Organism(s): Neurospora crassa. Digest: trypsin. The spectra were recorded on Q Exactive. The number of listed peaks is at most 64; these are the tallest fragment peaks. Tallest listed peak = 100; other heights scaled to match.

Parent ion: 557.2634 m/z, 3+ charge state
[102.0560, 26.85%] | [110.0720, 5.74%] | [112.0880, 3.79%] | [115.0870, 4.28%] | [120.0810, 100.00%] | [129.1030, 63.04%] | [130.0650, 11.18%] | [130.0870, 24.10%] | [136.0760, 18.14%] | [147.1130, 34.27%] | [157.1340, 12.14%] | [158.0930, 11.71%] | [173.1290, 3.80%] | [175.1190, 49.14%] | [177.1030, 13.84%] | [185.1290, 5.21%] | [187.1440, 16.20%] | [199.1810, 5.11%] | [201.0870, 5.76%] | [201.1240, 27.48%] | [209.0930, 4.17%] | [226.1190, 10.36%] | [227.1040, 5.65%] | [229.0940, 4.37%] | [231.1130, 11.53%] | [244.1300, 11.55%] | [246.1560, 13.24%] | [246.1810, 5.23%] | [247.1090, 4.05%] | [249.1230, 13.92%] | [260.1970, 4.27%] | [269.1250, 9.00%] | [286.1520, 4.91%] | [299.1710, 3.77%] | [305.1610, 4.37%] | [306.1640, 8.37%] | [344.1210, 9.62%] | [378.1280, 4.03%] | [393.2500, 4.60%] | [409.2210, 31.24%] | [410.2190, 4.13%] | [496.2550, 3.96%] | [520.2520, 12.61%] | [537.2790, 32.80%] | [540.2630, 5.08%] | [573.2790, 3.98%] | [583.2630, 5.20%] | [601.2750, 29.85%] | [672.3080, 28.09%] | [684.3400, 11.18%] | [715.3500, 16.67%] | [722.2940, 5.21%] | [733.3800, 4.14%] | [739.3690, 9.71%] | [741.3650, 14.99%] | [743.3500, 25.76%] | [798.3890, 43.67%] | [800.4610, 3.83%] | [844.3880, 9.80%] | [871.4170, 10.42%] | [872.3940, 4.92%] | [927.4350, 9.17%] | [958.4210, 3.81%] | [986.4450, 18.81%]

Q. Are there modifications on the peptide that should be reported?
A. Modifications to report: none.

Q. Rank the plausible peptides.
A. ERWEAAEGGFQYAR
Probability: 99%

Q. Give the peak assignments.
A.
102.0560: a1
112.0880: R-NH3 immonium
120.0810: F immonium
136.0760: Y immonium
158.0930: y1-NH3
175.1190: y1
201.0870: int EA
246.1560: y2
269.1250: b2-NH3
286.1520: b2
409.2210: y3
520.2520: y4-NH3
537.2790: y4
573.2790: a4
583.2630: b4-H2O
601.2750: b4
672.3080: b5
684.3400: y5
715.3500: a6
741.3650: y6
743.3500: b6
798.3890: y7
872.3940: b7
927.4350: y8
986.4450: b9

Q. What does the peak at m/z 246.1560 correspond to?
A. For m/z 246.1560, the assignment is y2: the last 2 residues (AR), charge 1+.

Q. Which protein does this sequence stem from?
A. Methylenetetrahydrofolate reductase 1 (NCU07690, Q7S830), residues 119 to 132.

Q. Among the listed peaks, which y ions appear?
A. y1, y2, y3, y4, y5, y6, y7 and y8.

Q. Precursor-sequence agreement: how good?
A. The mass error is +2.3 ppm, as the calculated m/z is 557.2621.